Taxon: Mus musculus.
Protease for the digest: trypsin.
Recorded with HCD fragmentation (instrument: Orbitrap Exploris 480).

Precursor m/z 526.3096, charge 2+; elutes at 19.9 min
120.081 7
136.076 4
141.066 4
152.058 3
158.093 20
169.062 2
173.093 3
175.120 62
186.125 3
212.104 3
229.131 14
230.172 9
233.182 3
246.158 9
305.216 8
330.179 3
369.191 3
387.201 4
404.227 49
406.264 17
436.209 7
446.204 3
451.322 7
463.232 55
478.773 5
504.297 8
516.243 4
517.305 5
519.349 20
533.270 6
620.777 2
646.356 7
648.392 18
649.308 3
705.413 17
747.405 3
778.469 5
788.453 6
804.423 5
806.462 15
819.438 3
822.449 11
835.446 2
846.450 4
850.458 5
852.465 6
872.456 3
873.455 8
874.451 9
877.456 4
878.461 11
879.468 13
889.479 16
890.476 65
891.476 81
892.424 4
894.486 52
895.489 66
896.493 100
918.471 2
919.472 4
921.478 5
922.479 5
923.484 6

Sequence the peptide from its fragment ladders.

Precursor record: m/z 526.3096 | charge 2+ | neutral mass 1050.605 Da.

The y-ion series, read from the C-terminus, with a start of 19.018 (water plus a proton):
y1 175.120: +156.102 = R
y2 246.158: +71.038 = A
y4 404.227: +158.069 = a gap that may be A + S, or G + T (this step gives no order)
y5 533.270: +129.043 = E
y6 646.356: +113.086 = L/I
Delta mass, final y ion to intact peptide (MH+): 405.26 = T with the terminal +304.21

In the b series, reading runs from the N-terminus and begins at a proton (1.007):
b1 406.264: +405.257 = T with the terminal +304.21
b2 519.349: +113.085 = L/I
b3 648.392: +129.043 = E
b4 705.413: +57.021 = G
b5 806.462: +101.049 = T
Gap between the last b ion and the whole peptide (MH+, less water): 227.14 = a gap that may be A + R, or L/I + N, or Q + V (this step gives no order)

So the match is [TMTpro]-TIEGTAR, and its mass works out to 1050.599 Da. The masses do not tell L from I, so that choice is not read from the ladders.

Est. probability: 99%
Ion assignments: y1 (175.12) | y2 (246.16) | y4 (404.23) | y5 (533.27) | y6 (646.36) | b1 (406.26) | b2 (519.35) | b3 (648.39) | b4 (705.41) | b5 (806.46) | y1-17 (158.09) | y2-17 (229.13) | y3-17 (330.18) | y4-17 (387.20) | y5-17 (516.24) | b5-18 (788.45) | a5 (778.47) | p-18(2+) (517.31) | cleaved tag (305.22)